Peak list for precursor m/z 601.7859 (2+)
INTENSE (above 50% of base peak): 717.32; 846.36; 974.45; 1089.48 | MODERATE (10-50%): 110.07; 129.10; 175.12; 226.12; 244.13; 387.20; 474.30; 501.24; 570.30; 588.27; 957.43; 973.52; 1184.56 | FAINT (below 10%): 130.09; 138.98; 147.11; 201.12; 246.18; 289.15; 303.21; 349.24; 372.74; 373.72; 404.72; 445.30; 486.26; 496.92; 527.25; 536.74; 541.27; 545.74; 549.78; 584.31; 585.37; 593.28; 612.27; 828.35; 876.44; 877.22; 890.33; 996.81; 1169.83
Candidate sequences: {"IDKEESNPDR": 0.99}
Modified residues: none | Error: -0.2 ppm | Cleavages seen: 8 of 9 | Precursor neutral mass: 1201.557 Da | Order not fixed by the main ion series: P8-D9
Fragment annotation: 175.12 = y1+ | 201.12 = a2+ | 244.13 = internal DK | 387.20 = y3+ | 486.26 = b4+ | 501.24 = y4+ | 536.74 = y9-NH3++ | 588.27 = y5+ | 717.32 = y6+ | 828.35 = y7-H2O+ | 846.36 = y7+ | 957.43 = y8-NH3+ | 974.45 = y8+ | 1089.48 = y9+

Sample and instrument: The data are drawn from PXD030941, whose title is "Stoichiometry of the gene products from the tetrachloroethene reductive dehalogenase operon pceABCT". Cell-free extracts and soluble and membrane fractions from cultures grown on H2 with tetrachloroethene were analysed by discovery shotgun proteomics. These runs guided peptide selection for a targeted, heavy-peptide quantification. The peptides result from digestion with trypsin. Mass spectrometer: Orbitrap Exploris 480.